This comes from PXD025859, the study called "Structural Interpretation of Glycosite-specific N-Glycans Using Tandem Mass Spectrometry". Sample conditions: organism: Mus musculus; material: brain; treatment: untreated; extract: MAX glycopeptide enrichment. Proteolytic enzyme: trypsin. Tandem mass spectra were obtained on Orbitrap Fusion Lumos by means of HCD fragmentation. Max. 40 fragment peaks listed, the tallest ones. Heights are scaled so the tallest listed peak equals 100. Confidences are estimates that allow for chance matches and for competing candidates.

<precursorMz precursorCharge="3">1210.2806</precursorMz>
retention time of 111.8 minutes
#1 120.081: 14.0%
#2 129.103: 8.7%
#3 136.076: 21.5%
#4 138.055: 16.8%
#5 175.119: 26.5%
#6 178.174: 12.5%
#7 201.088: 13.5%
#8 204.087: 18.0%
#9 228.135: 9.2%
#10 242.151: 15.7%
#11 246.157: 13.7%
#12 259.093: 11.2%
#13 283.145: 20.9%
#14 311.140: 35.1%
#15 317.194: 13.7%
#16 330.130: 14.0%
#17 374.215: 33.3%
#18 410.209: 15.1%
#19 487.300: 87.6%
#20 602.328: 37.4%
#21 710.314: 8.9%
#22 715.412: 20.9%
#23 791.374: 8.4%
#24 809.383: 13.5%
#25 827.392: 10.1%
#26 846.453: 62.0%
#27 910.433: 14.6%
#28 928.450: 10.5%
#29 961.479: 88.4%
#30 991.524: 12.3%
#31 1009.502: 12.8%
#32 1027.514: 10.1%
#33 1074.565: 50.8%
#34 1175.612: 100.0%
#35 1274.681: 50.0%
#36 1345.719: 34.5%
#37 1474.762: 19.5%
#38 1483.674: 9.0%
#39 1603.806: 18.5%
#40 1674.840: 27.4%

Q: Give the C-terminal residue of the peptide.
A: Arginine, i.e. R.

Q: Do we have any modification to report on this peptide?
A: Nope.

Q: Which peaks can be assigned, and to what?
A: y1 +R 175.12 | y2 +A 246.16 | y3 +A 317.19 | y4 +G 374.22 | y5 +L 487.30 | y6 +D 602.33 | y7 +L 715.41 | y8 +M 846.45 | y9 +D 961.48 | y10 +L 1074.57 | y11 +T 1175.61 | y12 +V 1274.68 | y13 +A 1345.72 | y14 +E 1474.76 | y15 +E 1603.81 | y16 +A 1674.84 | b2 +YF 311.14 | b3 +V 410.21 | b8 827.39 | b9 +T 928.45 | b10 +V 1027.51 | b7-H2O 710.31 | b8-H2O 809.38 | b9-H2O 910.43 | b10-H2O 1009.50 | b15-H2O 1483.67 | a2 283.15 | AE internal 201.09 | VQ internal 228.14 | QL internal 242.15 | EE internal 259.09 | AEE internal 330.13 | imm. F 120.08 | imm. Y 136.08

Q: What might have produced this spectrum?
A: YFVSSGSVTVNADSSVQLLAEEAVTLDMLDLGAAR
Probability correct: 0.99

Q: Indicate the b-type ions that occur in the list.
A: b2, b3, b8, b9 and b10.

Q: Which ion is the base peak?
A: The signal at m/z 1175.612 corresponds to y11, namely the last 11 residues (TLDMLDLGAAR), charge 1+.

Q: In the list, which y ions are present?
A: y1, y2, y3, y4, y5, y6, y7, y8, y9, y10, y11, y12, y13, y14, y15 and y16.

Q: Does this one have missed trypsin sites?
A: No, none.